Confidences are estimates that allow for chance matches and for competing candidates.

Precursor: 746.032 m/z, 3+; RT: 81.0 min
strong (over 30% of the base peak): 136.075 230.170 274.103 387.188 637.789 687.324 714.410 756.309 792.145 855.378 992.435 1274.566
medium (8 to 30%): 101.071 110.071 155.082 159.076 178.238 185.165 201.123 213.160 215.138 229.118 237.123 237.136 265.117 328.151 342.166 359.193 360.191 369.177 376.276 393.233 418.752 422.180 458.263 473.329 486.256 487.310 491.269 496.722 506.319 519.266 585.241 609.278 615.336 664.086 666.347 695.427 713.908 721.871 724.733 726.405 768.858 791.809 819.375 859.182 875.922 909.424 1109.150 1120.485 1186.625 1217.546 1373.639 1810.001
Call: SADLVLTYVGPQHVGNYSC[Carbamidomethyl]R 99%
Calculated monoisotopic mass: 2235.0743 Da
Taxon: Felis catus
Neutral mass: 2235.074 Da
Stretches of unproven order: S1-A2, G15-N16, S18-R20
Peak labels: b3 (274.103), y6 (756.309), y11 (1274.566), y11++ (637.789), y7 (855.378), y8 (992.435), b4 (387.188), imm(Y) (136.075), y12++ (687.324), y10 (1217.546), y8++ (496.722), y10++ (609.278), b2 (159.076), y15++ (875.922), int(DL) (229.118), b5 (486.256), imm(H) (110.071), a4 (359.193), int(DL-CO) (201.123), y13++ (768.858), int(LV) (213.160), int(LV-CO) (185.165), int(TY-CO) (237.123), y14++ (819.375), int(TY) (265.117), a5 (458.263), y3 (422.180), y12 (1373.639), y9 (1120.485), y4 (585.241), int(HV) (237.136), int(LT) (215.138), imm(Q) (101.071), int(PQHVG) (519.266), b4-H2O (369.177), int(GP) (155.082)

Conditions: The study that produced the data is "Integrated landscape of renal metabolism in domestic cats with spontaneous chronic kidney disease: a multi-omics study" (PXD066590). The biological material was derived from Felis catus. Conditions of this sample: material: kidney medulla. The peptides come from proteins digested with trypsin. These spectra were measured on Orbitrap Fusion Lumos.